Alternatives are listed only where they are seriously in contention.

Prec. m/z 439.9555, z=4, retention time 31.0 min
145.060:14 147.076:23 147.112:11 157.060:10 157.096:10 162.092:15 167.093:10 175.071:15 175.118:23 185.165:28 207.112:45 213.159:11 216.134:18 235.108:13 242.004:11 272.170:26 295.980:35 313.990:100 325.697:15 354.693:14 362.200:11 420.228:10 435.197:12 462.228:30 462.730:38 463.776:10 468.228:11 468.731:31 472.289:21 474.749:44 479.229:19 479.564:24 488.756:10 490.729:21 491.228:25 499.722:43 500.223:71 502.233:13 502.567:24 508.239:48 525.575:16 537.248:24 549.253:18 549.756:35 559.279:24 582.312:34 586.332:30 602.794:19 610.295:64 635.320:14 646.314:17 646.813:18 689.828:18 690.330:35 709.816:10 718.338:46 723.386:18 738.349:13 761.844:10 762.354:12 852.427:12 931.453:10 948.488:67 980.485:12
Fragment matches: 175.118 -> y1, 272.170 -> y2, 472.289 -> y4, 586.332 -> y5, 723.386 -> y6, 362.200 -> y6^2, 852.427 -> y7, 980.485 -> y8, 559.279 -> y9^2, 602.794 -> y10^2, 646.314 -> y11^2, 689.828 -> y12^2, 718.338 -> y13^2, 479.229 -> y13^3, 761.844 -> y14^2, 508.239 -> y14^3, 537.248 -> y15^3, 235.108 -> b2, 709.816 -> y13-17^2, 207.112 -> a2, 479.564 -> y13^3+i, 646.813 -> y11^2+i
Possible peptides:
- FSSGSSSHQEHNSLPR (99%)
Modifications: none | Chemical formula: C72H109N25O27 | Monoisotopic mass: 1755.7925 Da | Precursor error: +0.2 ppm | Share of listed intensity explained: 32% | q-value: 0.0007 | Measured neutral mass: 1755.793 Da | Order not fixed by the main ion series: S13-L14

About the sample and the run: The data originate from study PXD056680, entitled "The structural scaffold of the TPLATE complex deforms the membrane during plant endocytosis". This sample is of Arabidopsis thaliana origin. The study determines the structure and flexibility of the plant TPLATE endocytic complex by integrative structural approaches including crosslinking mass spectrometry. Digest: trypsin.